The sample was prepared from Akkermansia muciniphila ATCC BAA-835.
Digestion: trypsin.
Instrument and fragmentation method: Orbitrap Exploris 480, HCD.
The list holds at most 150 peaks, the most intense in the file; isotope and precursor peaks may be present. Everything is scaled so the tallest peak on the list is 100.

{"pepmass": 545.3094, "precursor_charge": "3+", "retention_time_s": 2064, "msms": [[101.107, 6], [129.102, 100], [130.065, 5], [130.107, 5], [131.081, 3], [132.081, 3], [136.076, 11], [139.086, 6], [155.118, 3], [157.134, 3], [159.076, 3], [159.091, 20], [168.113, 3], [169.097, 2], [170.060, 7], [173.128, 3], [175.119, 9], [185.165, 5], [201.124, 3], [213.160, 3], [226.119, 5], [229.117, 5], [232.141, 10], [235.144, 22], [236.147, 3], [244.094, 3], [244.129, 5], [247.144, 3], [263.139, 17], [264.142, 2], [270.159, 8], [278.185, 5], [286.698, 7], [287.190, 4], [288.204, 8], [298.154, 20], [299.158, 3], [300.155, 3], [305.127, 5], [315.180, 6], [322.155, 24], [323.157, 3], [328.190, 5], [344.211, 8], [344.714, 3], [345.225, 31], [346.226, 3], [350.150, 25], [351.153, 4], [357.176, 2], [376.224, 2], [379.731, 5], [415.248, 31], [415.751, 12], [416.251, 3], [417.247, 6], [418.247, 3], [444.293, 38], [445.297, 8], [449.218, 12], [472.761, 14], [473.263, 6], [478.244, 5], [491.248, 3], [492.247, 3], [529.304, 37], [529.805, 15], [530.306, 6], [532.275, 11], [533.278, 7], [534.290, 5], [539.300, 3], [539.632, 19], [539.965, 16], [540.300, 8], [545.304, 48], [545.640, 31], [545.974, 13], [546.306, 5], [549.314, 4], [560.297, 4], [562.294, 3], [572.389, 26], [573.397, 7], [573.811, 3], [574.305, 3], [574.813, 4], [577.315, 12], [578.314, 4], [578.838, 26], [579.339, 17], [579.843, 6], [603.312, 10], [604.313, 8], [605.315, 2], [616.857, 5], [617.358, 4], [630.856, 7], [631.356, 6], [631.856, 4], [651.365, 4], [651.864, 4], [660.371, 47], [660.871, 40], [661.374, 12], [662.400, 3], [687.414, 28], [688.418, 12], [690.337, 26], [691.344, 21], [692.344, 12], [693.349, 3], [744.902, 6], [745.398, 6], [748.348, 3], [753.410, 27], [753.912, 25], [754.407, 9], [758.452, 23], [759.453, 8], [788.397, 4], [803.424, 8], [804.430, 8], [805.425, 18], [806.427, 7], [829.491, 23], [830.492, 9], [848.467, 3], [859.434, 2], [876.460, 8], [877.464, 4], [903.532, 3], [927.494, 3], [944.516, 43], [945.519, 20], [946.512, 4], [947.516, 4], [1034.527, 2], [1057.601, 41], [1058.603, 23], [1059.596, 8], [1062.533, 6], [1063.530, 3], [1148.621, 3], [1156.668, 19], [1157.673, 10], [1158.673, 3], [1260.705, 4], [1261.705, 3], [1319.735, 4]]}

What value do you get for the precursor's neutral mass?
Applying (m/z − 1.00728) × 3 yields 1632.906 Da.

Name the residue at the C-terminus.
That is arginine (R).

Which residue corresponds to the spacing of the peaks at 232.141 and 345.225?
The match is leucine or isoleucine (L/I): gap 113.084, residue mass 113.084.

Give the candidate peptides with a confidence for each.
KWYVIDAADKVLGR (0.99)

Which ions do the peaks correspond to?
101.107 a1
136.076 Imm-Y
159.091 Imm-W
175.119 y1
185.165 internal VI-CO
201.124 internal ID-CO
213.160 internal VI
229.117 internal ID
232.141 y2
235.144 internal YV-CO
236.147 internal YV-CO iso1
244.129 internal DK
263.139 internal YV
264.142 internal YV iso1
278.185 y5-NH3²⁺
286.698 y5²⁺
287.190 a2
298.154 b2-NH3
299.158 b2-NH3 iso1
300.155 internal IDA
315.180 b2
322.155 internal WY-CO
323.157 internal WY-CO iso1
328.190 internal VID
344.211 y6²⁺
344.714 y6²⁺ iso1
345.225 y3
346.226 y3 iso1
350.150 internal WY
351.153 internal WY iso1
376.224 internal YVI
379.731 y7²⁺
415.248 y8²⁺
415.751 y8²⁺ iso1
416.251 y8²⁺ iso2
444.293 y4
445.297 y4 iso1
449.218 internal WYV
472.761 y9²⁺
473.263 y9²⁺ iso1
478.244 b3
491.248 internal YVID
529.304 y10²⁺
529.805 y10²⁺ iso1
530.306 y10²⁺ iso2
539.300 precursor-H2O³⁺
539.632 precursor-NH3³⁺
539.965 precursor-NH3³⁺ iso1
540.300 precursor-NH3³⁺ iso2
545.304 precursor³⁺
545.640 precursor³⁺ iso1
545.974 precursor³⁺ iso2
546.306 precursor³⁺ iso3
572.389 y5
573.397 y5 iso1
577.315 b4
578.314 b4 iso1
578.838 y11²⁺
579.339 y11²⁺ iso1
579.843 y11²⁺ iso2
651.365 y12-H2O²⁺
651.864 y12-H2O²⁺ iso1
660.371 y12²⁺
660.871 y12²⁺ iso1
661.374 y12²⁺ iso2
687.414 y6
688.418 y6 iso1
744.902 y13-NH3²⁺
745.398 y13-NH3²⁺ iso1
753.410 y13²⁺
753.912 y13²⁺ iso1
754.407 y13²⁺ iso2
758.452 y7
759.453 y7 iso1
788.397 b6-NH3
805.425 b6
806.427 b6 iso1
829.491 y8
830.492 y8 iso1
848.467 a7
859.434 b7-NH3
876.460 b7
877.464 b7 iso1
927.494 y9-NH3
944.516 y9
945.519 y9 iso1
1034.527 a9
1057.601 y10
1058.603 y10 iso1
1062.533 b9
1063.530 b9 iso1
1156.668 y11
1157.673 y11 iso1
1158.673 y11 iso2
1319.735 y12
Another precursor seems to contribute: KAEYKVAILDGAILSADEIR (4+), giving y2 288.204, y3 417.247, b4 492.247, y4 532.275, y5 603.312, y6 690.337, y7 803.424, b8 903.532